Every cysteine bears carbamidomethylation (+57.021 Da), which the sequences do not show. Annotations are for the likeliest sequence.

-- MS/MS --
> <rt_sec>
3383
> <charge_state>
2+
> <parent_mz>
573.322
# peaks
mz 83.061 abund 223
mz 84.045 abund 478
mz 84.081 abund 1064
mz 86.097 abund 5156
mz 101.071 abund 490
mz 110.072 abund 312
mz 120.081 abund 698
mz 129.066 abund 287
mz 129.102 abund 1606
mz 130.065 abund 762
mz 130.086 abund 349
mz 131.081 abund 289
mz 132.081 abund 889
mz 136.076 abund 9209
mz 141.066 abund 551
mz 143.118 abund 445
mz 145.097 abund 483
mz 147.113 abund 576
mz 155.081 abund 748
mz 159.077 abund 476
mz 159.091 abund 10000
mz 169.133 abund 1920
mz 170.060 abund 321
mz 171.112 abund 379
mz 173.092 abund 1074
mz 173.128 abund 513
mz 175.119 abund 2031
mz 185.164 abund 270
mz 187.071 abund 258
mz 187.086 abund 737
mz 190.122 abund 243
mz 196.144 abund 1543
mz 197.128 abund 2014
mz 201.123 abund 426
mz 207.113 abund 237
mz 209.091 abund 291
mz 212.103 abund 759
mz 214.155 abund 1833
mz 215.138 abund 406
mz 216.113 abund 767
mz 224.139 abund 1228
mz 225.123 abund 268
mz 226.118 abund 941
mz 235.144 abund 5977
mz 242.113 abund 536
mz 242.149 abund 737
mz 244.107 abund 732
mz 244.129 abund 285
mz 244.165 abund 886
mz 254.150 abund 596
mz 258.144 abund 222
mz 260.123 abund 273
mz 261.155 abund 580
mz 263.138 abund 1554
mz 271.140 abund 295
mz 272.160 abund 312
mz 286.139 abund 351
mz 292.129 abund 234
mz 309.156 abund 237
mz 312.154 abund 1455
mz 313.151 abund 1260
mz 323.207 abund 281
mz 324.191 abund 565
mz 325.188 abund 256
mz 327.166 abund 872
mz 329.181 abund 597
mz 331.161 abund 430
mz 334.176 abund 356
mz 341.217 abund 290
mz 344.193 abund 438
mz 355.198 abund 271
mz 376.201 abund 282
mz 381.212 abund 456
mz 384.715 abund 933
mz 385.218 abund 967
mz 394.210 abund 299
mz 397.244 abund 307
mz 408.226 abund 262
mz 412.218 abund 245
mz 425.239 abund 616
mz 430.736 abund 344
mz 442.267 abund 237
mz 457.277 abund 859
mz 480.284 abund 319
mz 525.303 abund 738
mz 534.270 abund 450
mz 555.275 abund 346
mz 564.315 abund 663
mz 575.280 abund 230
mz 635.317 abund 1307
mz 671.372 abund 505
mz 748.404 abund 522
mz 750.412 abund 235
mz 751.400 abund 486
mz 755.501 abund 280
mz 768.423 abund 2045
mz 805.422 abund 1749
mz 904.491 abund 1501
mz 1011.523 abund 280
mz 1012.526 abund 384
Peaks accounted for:
y1+ +R	175.119
y4+ +MID	534.270
y5+ +T	635.317
y6+ +L	748.404
y7+ +G	805.422
y8+ +V	904.491
b2+ +QL	242.149
b3+ +V	341.217
y3-H2O+	385.218
y5-H2O++	309.156
y7-H2O++	394.210
b2-H2O+	224.139
b2-NH3+	225.123
b3-H2O+	323.207
b3-NH3+	324.191
b4-NH3+	381.212
a1+	101.071
a2+	214.155
prec-H2O++	564.315
int. GLT-H2O	254.150
int. GLT	272.160
imm Q-NH3	84.045
imm L/I	86.097
Best hit: QLVGLTMIDR
ID confidence: 99%
Chemical formula: C49H88N14O15S | Explained intensity: 24% | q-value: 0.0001

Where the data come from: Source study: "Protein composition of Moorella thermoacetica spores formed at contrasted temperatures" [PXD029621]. Taxon: Moorella thermoacetica ATCC 39073. Sample conditions: strain: ATCC 39073; material: spores; treatment: sporulation at 55 °C; medium: meat liver agar; extract: total spore protein extract. The protease used was trypsin. Fragmentation by HCD; spectra measured on Exactive Plus.